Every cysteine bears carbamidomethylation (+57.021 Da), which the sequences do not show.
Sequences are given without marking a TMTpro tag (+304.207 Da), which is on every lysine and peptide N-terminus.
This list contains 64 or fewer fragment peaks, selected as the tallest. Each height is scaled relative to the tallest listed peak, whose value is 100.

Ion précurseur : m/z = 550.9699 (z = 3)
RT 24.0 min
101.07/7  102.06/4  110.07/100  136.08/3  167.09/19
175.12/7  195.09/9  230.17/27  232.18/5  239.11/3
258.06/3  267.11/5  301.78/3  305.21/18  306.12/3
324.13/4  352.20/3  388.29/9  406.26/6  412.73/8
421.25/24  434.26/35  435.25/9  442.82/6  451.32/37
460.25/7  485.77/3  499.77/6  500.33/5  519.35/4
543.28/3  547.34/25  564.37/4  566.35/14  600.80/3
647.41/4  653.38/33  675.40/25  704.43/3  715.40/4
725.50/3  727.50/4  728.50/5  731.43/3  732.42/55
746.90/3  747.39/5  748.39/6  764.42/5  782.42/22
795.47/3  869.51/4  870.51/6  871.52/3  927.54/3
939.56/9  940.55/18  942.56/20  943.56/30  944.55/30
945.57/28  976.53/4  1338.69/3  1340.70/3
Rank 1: EIQGHESDK
How sure: secure, 99%
Other candidates: none in contention
PTMs: only the fixed ones | Chemical formula: C58[13C]14H117N15[15N]4O24 | Backbone bonds with an ion: 8 of 8 | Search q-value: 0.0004 | Precursor neutral mass: 1649.888 Da | Residues whose order the peaks leave open: none
Fragment ions:
- 451.32: y1
- 566.35: y2
- 653.38: y3
- 782.42: y4
- 460.25: y5^2
- 434.26: b1
- 547.34: b2
- 675.40: b3
- 732.42: b4
- 435.25: b5^2
- 499.77: b6^2
- 543.28: b7^2
- 600.80: b8^2
- 764.42: y4-H2O
- 715.40: b4-NH3
- 406.26: a1
- 519.35: a2
- 647.41: a3
- 167.09: int. GH-CO
- 195.09: int. GH
- 239.11: int. HE-CO
- 267.11: int. HE
- 306.12: int. GHE-H2O
- 324.13: int. GHE
- 101.07: imm. Q
- 102.06: imm. E
- 110.07: imm. H
- 305.21: cleaved tag

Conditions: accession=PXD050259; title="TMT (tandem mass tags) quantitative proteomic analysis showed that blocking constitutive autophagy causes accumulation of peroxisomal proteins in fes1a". The sample material stems from Arabidopsis thaliana. Sample conditions: material: seedlings; medium: MS solid medium. Proteolysis was carried out with trypsin. Measured on Q Exactive HF (HCD).